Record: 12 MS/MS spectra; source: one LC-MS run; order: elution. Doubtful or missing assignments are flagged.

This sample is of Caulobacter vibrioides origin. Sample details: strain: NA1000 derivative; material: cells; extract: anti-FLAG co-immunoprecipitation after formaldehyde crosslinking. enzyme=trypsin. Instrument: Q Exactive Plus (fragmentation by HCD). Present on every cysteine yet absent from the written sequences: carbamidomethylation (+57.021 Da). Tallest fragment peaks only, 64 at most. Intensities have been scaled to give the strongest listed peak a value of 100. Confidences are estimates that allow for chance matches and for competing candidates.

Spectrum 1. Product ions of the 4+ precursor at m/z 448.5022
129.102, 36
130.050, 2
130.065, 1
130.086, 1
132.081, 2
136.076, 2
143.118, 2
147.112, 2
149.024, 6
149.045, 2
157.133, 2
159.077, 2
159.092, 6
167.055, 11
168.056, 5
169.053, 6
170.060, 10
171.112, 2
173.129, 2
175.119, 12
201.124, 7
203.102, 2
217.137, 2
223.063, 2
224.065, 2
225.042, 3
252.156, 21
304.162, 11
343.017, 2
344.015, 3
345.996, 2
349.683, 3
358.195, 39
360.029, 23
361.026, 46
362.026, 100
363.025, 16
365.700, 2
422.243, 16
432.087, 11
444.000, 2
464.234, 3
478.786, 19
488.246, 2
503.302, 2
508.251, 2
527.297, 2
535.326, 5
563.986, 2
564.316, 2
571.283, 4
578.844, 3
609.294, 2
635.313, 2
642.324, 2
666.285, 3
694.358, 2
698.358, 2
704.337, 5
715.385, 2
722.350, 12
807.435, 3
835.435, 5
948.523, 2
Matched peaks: y1 175.119; a2 203.102; y4++ 252.156; y6-NH3++ 349.683; y6++ 358.195; y7++ 422.243; prec-H2O++++ 444.000; y8++ 478.786; b4 488.246; y4 503.302; y9++ 535.326; y14+++ 563.986; y14+++ iso1 564.316; y10++ 578.844; b5 635.313; y6-NH3 698.358; b6-H2O 704.337; y6 715.385; b6 722.350; a7 807.435; b7 835.435; b8 948.523
Putative peptide: TERTFSIIKPDATRR
Chance of being right: 99%
Mods: none | Molecular formula: C77H131N25O24 | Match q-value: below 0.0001 | From protein: Nucleoside diphosphate kinase (ndk, B8GW43) | Order not fixed by the main ion series: E2-T4, P10-D11, A12-R14

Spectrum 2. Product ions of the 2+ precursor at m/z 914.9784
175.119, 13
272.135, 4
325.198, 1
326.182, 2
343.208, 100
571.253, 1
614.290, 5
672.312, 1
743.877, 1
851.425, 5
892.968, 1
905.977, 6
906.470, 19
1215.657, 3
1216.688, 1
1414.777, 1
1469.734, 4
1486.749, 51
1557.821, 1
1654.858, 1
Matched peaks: y1 175.119; b2 272.135; y3-H2O 325.198; y3-NH3 326.182; y3 343.208; b6 614.290; b15++ 743.877; prec-H2O++ 905.977; prec-NH3++ 906.470; b15-NH3 1469.734; b15 1486.749; y16 1557.821
Putative peptide: RDAAAEKALSTSGLDPAR
Chance of being right: 60%

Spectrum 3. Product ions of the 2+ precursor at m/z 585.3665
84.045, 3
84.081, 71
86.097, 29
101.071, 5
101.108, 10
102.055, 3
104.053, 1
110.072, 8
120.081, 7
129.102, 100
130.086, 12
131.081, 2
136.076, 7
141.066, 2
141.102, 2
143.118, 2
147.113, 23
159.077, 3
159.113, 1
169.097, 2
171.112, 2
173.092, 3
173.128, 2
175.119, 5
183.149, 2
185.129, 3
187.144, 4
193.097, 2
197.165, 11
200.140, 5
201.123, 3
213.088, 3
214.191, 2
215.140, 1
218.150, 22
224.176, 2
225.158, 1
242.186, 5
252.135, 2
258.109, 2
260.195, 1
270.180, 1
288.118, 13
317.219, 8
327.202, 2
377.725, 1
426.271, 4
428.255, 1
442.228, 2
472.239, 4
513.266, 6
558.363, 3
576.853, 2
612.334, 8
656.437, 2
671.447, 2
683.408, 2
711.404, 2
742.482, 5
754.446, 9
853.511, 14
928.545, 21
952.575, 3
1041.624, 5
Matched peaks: E-H2O immonium 84.045; K-NH3 immonium 84.081; L/I immonium 86.097; a1 101.108; E immonium 102.055; y1-H2O 129.102; y1-NH3 130.086; y1 147.113; y2-H2O 200.140; y2-NH3 201.123; a2 214.191; y2 218.150; b2-H2O 224.176; b2-NH3 225.158; b2 242.186; int(GEA) 258.109; int(AVV) 270.180; y3 317.219; int(ALAA) 327.202; b8++ 377.725; b4 428.255; y6 558.363; prec-NH3++ 576.853; y7 671.447; b7 683.408; y8 742.482; b8 754.446; b9 853.511; y10 928.545; b10 952.575; y11 1041.624
Putative peptide: KIGEALAAVVAK
Chance of being right: 99%
Mods: none | Molecular formula: C53H96N14O15 | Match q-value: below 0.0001 | From protein: Acyl-CoA thioesterase I/lysophospholipase (CCNA_01836, A0A0H3C7J0) | Order not fixed by the main ion series: G3-E4

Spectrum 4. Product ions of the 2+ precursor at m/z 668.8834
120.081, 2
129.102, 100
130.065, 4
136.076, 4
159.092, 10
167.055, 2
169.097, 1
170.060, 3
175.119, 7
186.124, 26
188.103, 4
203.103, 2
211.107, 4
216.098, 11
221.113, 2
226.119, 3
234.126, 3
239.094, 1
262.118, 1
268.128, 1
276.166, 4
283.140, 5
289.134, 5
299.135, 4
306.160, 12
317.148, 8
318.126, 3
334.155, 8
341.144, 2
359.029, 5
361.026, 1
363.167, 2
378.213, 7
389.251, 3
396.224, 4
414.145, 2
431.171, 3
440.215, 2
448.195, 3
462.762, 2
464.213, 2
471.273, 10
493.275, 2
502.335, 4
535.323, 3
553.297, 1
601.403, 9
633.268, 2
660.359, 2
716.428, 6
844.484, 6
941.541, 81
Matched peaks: y1 175.119; b4-H2O 378.213; b4 396.224; y9-NH3++ 462.762; y9++ 471.273; b5 493.275; y8 844.484; y9 941.541
Putative peptide: NALPPASLDVLAR
Chance of being right: 60%
Not ruled out: NAPLPASLDVLAR, 25%

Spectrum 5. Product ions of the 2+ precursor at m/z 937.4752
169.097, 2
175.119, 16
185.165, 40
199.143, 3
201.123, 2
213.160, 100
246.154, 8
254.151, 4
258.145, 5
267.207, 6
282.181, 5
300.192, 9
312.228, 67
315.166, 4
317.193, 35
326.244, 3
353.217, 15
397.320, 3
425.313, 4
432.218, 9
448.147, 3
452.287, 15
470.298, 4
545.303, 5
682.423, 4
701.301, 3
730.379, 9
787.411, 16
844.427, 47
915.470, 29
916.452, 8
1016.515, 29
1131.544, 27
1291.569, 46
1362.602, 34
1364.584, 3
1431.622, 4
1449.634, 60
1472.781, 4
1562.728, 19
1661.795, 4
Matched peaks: y1 175.119; a2 185.165; int(VV) 199.143; int(LS) 201.123; b2 213.160; y2 246.154; int(VLS-H2O) 282.181; int(VLS) 300.192; b3 312.228; y3 317.193; a4 397.320; b4 425.313; y4 432.218; int(ACDT) 448.147; y5 545.303; y7 730.379; y8 787.411; y9 844.427; y10 915.470; y11 1016.515; y12 1131.544; y13 1291.569; y14 1362.602; y15-H2O 1431.622; y15 1449.634; y16 1562.728; y17 1661.795
Putative peptide: LVVLSACDTAGGGQLDAAR
Chance of being right: 99%
Mods: only the fixed ones | Molecular formula: C77H132N24O28S | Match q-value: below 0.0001 | From protein: Tetratricopeptide repeat family protein (CCNA_00637, A0A0H3C7F7) | Order not fixed by the main ion series: L1-V2, G13-Q14

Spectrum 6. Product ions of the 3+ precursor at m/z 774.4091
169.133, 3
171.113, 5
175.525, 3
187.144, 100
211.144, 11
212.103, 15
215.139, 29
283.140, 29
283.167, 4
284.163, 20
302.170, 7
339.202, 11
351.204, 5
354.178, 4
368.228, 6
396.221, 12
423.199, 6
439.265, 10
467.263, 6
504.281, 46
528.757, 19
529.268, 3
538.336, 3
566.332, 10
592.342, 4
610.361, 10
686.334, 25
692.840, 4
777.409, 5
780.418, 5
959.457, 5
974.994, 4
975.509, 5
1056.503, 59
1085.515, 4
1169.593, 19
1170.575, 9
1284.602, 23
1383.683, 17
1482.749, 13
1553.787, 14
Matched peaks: int(AV) 171.113; a2 187.144; int(LP) 211.144; int(PN) 212.103; b2 215.139; int(APN) 283.140; b3-H2O 284.163; b3 302.170; int(APNA) 354.178; int(PNAL) 396.221; int(PNALA) 467.263; y8++ 528.757; int(PNALAV) 566.332; y5 686.334; y13++ 777.409; y7 959.457; y17++ 974.994; y8 1056.503; y9 1169.593; y10 1284.602; y11 1383.683; y12 1482.749; y13 1553.787
Putative peptide: TLSAPNALAVVDLPCLPNHYR
Chance of being right: 99%
Mods: only the fixed ones | Molecular formula: C103H165N29O30S | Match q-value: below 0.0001 | From protein: Putative phosphoribosylaminoimidazole-succinocarboxamide synthase 2 (purC2, Q9A3G2) | Order not fixed by the main ion series: T1-L2, P5-L8, C15-L16, P17-R21

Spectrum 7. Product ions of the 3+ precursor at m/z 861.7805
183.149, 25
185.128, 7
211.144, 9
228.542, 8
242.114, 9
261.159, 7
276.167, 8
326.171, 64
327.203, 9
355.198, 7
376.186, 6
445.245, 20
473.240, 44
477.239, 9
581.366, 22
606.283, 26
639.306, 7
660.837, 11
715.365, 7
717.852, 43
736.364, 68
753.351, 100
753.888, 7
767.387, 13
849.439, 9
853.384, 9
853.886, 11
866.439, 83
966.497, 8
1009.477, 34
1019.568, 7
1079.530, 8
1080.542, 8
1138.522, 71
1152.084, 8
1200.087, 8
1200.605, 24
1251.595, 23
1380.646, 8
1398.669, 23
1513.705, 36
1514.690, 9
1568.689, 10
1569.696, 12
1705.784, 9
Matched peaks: b2 185.128; int(PGS) 242.114; y2 276.167; int(NVI) 327.203; int(PGSL) 355.198; y4 477.239; int(PGSLLL) 581.366; y5 606.283; y6 753.351; y15++ 853.384; y15++ iso1 853.886; y7 866.439; y9 1079.530; y9 iso1 1080.542; y22++ 1200.087; y12 1380.646; y14 1568.689; y14 iso1 1569.696; y15 1705.784
Putative peptide: LAPGSLLLLHGMADDNVIFENSTR
Chance of being right: 90%
Mods: none | Molecular formula: C113H183N31O36S | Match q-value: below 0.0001 | From protein: Xaa-pro dipeptidyl-peptidase (CCNA_02237, A0A0H3CBJ5) | Order not fixed by the main ion series: L1-A2, P3-L9, G11-M12, A13-D15, N16-V17, N21-S22, T23-R24

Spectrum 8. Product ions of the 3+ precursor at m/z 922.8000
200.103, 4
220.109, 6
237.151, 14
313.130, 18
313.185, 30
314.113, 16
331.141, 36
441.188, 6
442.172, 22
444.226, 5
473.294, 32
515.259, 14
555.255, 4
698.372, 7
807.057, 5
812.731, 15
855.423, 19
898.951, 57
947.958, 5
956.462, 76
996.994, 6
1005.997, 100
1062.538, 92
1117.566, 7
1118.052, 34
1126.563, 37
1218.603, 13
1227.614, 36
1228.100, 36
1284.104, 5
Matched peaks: b9 855.423; y16++ 898.951; y17-NH3++ 947.958; y17++ 956.462; y18-H2O++ 996.994; y18++ 1005.997
Putative peptide: VNAVAPGM[Oxidation]VDTRMIDGFGDM[Oxidation]LGALKR
Chance of being right: 35%
Not ruled out: VNAVAPGM[Oxidation]VDTRM[Oxidation]IDGFGDMLGALKR, 25%

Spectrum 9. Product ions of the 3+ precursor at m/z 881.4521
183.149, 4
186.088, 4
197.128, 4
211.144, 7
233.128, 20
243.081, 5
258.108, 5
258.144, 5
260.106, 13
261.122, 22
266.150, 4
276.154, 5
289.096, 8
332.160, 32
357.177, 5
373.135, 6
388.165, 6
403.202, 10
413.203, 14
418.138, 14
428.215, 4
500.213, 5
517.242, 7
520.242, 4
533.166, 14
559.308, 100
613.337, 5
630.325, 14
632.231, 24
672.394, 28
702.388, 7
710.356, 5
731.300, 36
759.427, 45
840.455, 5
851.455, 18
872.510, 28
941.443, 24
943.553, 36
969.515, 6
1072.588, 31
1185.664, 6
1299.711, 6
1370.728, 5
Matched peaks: int(PL-CO) 183.149; int(AN) 186.088; int(VP) 197.128; int(PL) 211.144; int(PY-CO) 233.128; int(QE) 258.108; y2-H2O 258.144; b2 260.106; int(PY) 261.122; y2 276.154; int(CQ) 289.096; int(PYA) 332.160; int(NLE) 357.177; int(QED) 373.135; b3 388.165; int(PSVE) 413.203; int(CQE) 418.138; int(ANLE) 428.215; int(PYAAN) 517.242; int(CQED) 533.166; y5 559.308; int(PLPYAA) 613.337; int(PYAANL) 630.325; b5 632.231; y6 672.394; b6 731.300; y7 759.427; y16++ 851.455; y8 872.510; b8 941.443; y9 943.553; y10 1072.588; y11 1185.664; y12 1299.711; y13 1370.728
Putative peptide: VCQEDVPLPYAANLEALSLPSVEK
Chance of being right: 99%
Mods: only the fixed ones | Molecular formula: C117H188N28O39S | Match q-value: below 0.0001 | From protein: Pyruvate dehydrogenase E1 component subunit beta (CCNA_01800, A0A0H3C950) | Order not fixed by the main ion series: V1-C2, E4-D5, P7-L8, P9-A11, P20-V22, E23-K24

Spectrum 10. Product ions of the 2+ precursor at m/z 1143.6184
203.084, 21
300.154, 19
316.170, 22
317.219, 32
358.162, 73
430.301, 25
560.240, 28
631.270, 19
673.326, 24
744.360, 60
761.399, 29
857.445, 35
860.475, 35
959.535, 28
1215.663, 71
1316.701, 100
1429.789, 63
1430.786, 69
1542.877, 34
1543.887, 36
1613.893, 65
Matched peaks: b2 203.084; int(DIA) 300.154; b3 316.170; y3 317.219; int(LED) 358.162; y4 430.301; b5 560.240; b6 673.326; b7 744.360; y7 761.399; b8 857.445; y8 860.475; y9 959.535; y12 1215.663; y13 1316.701; y14 1429.789; y14 iso1 1430.786; y15 1542.877; y15 iso1 1543.887; y16 1613.893
Putative peptide: AMLEDIAILTGAQVVSEDIGIK
Chance of being right: 99%
Mods: none | Molecular formula: C100H172N24O34S | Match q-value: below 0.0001 | From protein: Chaperonin GroEL (groEL, B8H163) | Order not fixed by the main ion series: A1-M2, E4-D5, G11-Q13, S16-D18, G20-K22

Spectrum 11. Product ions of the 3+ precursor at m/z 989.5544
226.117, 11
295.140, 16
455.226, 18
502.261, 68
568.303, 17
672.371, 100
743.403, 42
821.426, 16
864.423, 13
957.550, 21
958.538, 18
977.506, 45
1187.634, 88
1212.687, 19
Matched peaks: int(PGA) 226.117; int(PGASAA) 455.226; y4 502.261; y6 672.371; y7 743.403; b18++ 821.426; b9 864.423; y9 957.550; b10 977.506; b12 1187.634; y12 1212.687
Putative peptide: EAIAAGHDVIPIPGASAALAALTLAGLPTER
Chance of being right: 90%
Mods: none | Molecular formula: C132H220N36O41 | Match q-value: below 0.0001 | From protein: Ribosomal RNA small subunit methyltransferase I (rsmI, A0A0H3C5A7) | Order not fixed by the main ion series: E1-V9, P11-I12, P13-A18, A20-L22, T23-L24, G26-L27, P28-R31

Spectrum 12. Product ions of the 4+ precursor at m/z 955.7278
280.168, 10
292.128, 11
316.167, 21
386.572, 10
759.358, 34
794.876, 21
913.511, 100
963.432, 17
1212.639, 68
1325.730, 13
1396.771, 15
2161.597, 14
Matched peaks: int(YQ) 292.128; b3 316.167; y8 913.511; b9 963.432; y11 1212.639; y12 1325.730; y13 1396.771
Putative peptide: MIAWFGGAEPVTAEGAMALASAYQAIGQNPQATDLIR
Chance of being right: 60%